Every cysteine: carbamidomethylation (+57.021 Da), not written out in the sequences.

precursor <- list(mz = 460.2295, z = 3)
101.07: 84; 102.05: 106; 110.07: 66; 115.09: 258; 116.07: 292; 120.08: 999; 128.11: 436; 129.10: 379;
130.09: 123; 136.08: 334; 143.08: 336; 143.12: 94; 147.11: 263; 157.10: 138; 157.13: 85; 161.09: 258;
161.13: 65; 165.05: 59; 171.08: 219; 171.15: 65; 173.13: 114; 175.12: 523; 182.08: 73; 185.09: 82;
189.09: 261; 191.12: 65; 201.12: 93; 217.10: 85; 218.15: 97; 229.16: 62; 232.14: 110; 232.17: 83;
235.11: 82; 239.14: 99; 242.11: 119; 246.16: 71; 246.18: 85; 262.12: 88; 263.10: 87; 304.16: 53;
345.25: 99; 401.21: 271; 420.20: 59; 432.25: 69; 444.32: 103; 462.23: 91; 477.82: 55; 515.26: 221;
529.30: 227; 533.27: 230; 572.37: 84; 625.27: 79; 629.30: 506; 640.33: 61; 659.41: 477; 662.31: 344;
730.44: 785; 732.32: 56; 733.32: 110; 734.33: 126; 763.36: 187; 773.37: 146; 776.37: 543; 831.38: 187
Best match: none found

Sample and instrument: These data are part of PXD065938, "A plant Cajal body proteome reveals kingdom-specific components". Species sampled: Nicotiana benthamiana. The sample: material: leaf nuclear fractions and isolated Cajal bodies; extract: fluorescence-activated sorted nuclei and particles, crosslink reversed; method: label-free, Orbitrap Exploris 480, top20 HCD; pooled peak list. Protein digestion was performed with trypsin. Note that fragments of known charge are reported as if singly charged.